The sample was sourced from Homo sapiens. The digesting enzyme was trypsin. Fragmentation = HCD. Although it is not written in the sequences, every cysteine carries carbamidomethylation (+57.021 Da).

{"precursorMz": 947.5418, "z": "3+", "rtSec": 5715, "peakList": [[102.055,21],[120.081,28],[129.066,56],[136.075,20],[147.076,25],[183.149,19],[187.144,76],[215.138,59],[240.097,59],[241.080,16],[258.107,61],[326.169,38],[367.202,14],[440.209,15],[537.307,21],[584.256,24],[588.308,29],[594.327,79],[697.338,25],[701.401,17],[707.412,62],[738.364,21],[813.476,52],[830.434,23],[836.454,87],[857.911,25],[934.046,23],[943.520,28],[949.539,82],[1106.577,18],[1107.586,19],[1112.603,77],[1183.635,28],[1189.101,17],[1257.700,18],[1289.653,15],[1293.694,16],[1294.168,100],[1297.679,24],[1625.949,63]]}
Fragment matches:
ion	m/z
Imm-E	102.055
Imm-F	120.081
a2	187.144
b2	215.138
y15^2	813.476
y18^2	934.046
y15	1625.949
Best match: TIIGSFNGALAAVPVQDLGSTVIKEVLK - 0.60; alternatively none of these - 0.40